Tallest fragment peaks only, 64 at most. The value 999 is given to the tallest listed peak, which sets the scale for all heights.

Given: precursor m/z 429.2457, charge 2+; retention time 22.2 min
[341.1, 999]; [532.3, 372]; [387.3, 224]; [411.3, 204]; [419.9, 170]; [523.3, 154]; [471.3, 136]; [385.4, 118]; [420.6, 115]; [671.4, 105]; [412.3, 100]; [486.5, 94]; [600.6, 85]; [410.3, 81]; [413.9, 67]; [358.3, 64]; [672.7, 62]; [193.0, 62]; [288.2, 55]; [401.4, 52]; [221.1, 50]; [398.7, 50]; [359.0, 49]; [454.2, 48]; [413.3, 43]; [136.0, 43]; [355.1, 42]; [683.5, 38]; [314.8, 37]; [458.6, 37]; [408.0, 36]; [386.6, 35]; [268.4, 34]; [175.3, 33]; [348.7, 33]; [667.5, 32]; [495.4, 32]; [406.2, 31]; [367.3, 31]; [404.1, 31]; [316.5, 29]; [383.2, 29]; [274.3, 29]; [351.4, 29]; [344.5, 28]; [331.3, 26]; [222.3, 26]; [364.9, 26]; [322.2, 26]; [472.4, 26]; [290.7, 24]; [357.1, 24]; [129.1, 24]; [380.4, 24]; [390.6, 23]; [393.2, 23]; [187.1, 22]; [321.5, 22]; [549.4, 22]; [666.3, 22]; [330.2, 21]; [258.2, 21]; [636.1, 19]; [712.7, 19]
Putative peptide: DAANVIVR
Chance of being right: 99%
Molecular formula: C36H64N12O12 | Calculated monoisotopic mass: 856.4767 Da | Mass error: +0.2 ppm | Bond coverage: 6 of 7 | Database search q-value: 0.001 | Precursor neutral mass: 856.477 Da | Stretches of unproven order: D1-A2
What each peak is: 187.1 (b2) | 258.2 (b3) | 274.3 (y2) | 355.1 (b4-17) | 387.3 (y3) | 420.6 (precursor-18^2) | 454.2 (b5-17) | 471.3 (b5) | 472.4 (b5+i) | 486.5 (y4) | 600.6 (y5) | 666.3 (b7-17) | 671.4 (y6) | 683.5 (b7)

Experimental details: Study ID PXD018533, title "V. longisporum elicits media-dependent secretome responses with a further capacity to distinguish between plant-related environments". Taxon: Verticillium longisporum. Conditions of this sample: strain: Vl43; material: culture supernatant (exoproteome); medium: simulated xylem medium; time: 4 days in test medium after 4 days pre-culture. Protein cleavage by trypsin. Measured on LTQ Orbitrap Velos (CID). Fragment m/z values are accurate only to about 0.5.